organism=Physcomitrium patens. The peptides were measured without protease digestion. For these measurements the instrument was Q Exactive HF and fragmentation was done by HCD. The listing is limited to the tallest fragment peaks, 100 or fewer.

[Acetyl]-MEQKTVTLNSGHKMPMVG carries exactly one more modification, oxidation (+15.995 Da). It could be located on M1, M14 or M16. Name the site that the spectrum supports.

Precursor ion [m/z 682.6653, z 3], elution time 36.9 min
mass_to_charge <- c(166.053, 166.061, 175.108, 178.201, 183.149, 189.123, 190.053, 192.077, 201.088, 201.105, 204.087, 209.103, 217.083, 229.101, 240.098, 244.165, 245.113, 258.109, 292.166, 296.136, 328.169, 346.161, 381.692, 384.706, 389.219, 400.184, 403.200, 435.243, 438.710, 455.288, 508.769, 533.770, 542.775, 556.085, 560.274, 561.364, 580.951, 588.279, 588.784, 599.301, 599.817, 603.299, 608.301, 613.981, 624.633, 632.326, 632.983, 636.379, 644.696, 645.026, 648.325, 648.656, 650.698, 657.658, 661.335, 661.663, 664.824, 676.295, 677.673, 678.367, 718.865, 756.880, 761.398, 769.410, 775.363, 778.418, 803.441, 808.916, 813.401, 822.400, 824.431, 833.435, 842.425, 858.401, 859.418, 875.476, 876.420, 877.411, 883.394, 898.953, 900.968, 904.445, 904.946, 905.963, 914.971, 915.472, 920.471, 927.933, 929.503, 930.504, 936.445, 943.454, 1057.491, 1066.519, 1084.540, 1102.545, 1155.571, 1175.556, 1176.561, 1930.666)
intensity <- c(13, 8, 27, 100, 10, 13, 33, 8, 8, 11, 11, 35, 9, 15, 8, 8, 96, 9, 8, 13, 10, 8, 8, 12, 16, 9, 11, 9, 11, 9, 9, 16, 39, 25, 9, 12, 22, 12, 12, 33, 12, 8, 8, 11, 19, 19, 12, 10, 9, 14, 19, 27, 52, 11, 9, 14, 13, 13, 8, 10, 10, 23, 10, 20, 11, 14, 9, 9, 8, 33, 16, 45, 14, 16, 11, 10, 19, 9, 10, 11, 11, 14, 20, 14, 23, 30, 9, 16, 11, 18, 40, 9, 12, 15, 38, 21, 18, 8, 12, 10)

Position of the modification: M1. Written out: [Acetyl]-M[Oxidation]EQKTVTLNSGHKMPMVG. A fit to b1 at 190.053, b13++ at 756.880 and b7 at 876.420 is obtained with M1 and not with M14. The ion evidence from b1 at 190.053, b13++ at 756.880 and b14++ at 822.400 matches a modified M1 and not a modification on M16.

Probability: 99%
Peak identities:
y2: 175.108
y4: 403.200
y9: 943.454
y10: 1057.491
b1: 190.053
b5: 676.295
b6: 775.363
b7: 876.420
b7++: 438.710
b13++: 756.880
b14++: 822.400
b16++: 936.445
y17-NH3++: 920.471
b7-H2O: 858.401
b14-H2O++: 813.401
b16-NH3++: 927.933
p-CH4SO+++: 661.335
p-CH4SO+++ M+1: 661.663